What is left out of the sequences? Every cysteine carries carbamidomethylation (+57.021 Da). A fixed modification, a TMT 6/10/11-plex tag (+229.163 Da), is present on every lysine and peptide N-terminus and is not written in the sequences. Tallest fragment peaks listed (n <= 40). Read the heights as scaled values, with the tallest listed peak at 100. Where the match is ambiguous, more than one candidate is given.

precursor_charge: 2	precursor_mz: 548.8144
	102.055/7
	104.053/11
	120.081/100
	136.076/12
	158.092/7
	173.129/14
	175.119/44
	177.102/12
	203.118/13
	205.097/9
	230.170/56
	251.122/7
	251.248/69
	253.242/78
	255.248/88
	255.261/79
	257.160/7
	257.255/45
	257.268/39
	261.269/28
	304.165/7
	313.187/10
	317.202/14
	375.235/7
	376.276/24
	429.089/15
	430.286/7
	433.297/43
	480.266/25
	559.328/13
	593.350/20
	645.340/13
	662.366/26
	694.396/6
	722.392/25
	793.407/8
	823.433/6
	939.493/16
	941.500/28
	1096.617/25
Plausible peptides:
1) SYLETVR: 0.99
Formula: C46[13C]4H82N11[15N]O15 | Intensity explained: 25% | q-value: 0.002 | Precursor neutral mass: 1095.614 Da | Peptide ends: one end was not made by the enzyme | Order taken from the database: none
Assignments: 230.170 is whole tag | 175.119 is y1 | 722.392 is b4 | 480.266 is b2 | 1096.617 is precursor | 593.350 is b3 | 317.202 is b1 | 136.076 is Imm-Y | 257.160 is y2-17 | 102.055 is Imm-E | 158.092 is y1-17 | 375.235 is y3 | 823.433 is b5 | 694.396 is a4

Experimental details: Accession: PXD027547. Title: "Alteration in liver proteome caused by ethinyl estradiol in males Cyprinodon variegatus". Origin (species): Cyprinodon variegatus. Enzymatic digestion was performed using trypsin. The spectra were recorded on LTQ Orbitrap Elite.